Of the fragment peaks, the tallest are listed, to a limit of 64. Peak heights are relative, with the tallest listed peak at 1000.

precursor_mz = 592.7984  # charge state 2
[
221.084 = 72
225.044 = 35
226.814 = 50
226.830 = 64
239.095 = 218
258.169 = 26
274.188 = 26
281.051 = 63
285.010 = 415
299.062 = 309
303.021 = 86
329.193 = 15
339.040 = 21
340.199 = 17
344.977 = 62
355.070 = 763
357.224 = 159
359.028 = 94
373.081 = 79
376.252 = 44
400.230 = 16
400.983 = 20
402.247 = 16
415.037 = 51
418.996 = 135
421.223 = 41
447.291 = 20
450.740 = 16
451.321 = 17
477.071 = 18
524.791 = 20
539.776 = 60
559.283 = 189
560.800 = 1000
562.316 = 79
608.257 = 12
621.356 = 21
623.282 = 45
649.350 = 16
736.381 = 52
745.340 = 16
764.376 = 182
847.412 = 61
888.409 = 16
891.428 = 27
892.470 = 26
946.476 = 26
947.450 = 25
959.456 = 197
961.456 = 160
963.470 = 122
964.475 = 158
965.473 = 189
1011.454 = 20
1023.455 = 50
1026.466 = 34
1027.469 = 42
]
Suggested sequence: (+304.21)-AADSDM(+15.99)VR 0.90
PTMs: a TMTpro tag on the N-terminus and oxidation on M6
Precursor mass error: -0.4 ppm
Cleavages seen: 6 of 7
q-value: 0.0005
Source protein: Protein translocase subunit SecE (secE, Q6MJ01)
Position in protein: 41-48
Protein's organism: Bdellovibrio bacteriovorus
Residues whose order the peaks leave open: V7-R8
Interpreted peaks: 274.19 y2; 357.22 y3-CH4SO; 376.25 b1; 421.22 y3; 447.29 b2; 559.28 y5-CH4SO; 560.80 prec-CH4SO^2; 562.32 b3; 621.36 a4; 623.28 y5; 649.35 b4; 736.38 a5; 764.38 b5; 847.41 b6-CH4SO; 946.48 b7-CH4SO

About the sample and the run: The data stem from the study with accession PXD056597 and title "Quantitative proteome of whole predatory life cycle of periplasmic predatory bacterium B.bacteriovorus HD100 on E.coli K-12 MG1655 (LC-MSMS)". Organism of origin: Bdellovibrio bacteriovorus HD100. Experimental condition: strain: HD100 and K-12 MG1655; material: cell pellet; genotype: wild type; medium: Ca/HEPES buffer. The peptides result from digestion with trypsin. Instrument of acquisition: Orbitrap Fusion Lumos.